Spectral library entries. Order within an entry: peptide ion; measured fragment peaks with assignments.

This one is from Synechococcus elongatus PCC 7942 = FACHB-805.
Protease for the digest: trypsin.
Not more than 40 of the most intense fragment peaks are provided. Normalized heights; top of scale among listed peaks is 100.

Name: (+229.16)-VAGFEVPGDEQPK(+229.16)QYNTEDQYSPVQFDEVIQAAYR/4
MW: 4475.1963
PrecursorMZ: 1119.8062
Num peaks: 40
136.076 24 imm(Y)
169.134 26 int(VP-28)
175.119 18 y1
197.129 13 int(VP)
230.170 26 cleaved tag
270.109 11 int(PGD)
325.187 23 int(PVQ)
329.239 19 b1
338.182 13 y2
399.151 12 int(PGDE)
400.276 12 b2
409.220 12 y3
457.297 11 b3
480.257 20 y4
527.210 18 int(PGDEQ)
604.366 17 b4
608.316 24 y5
705.414 10 a5
721.400 27 y6
733.408 87 b5
804.482 12 a6
820.468 17 y7
832.477 100 b6
906.999 11 b13^2
949.511 27 y8
971.028 14 b14^2
1052.560 9 b15^2
1064.538 32 y9
1101.579 16 b9
1109.581 14 b16^2
1211.606 41 y10
1282.141 14 b19^2
1322.641 12 y11-17
1339.665 28 y11
1346.171 10 b20^2
1358.680 13 b11
1462.712 11 b22-17^2
1471.719 10
1535.787 54 y13
1622.820 18 y14
Estimated confidence: almost certain, 99%

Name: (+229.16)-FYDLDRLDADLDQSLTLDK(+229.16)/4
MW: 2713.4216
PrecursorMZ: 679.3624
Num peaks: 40
120.081 7 imm(F)
173.129 10 int(SL-28)
175.119 9
187.144 18
201.124 8 int(SL)
229.119 9 int(DL)
230.171 49 cleaved tag
248.181 37
376.276 87 y1
377.239 7 b1
471.824 15
485.329 12
491.303 100 y2
528.366 23
577.900 44
598.413 23
604.387 80 y3
627.434 26
634.330 24 b8^2
655.329 23 b3
669.849 7 b9^2
691.955 16
697.482 11
705.435 46 y4
708.368 7
727.362 89 b10^2
749.469 56
783.905 19 b11^2
784.988 17
793.500 8
799.395 7
826.523 16
841.418 75 b12^2
849.017 12
883.440 10 b5
905.447 18 b13^2
934.966 6
939.958 19 b14-18^2
948.962 10 b14^2
1111.481 7
Estimated confidence: almost certain, 99%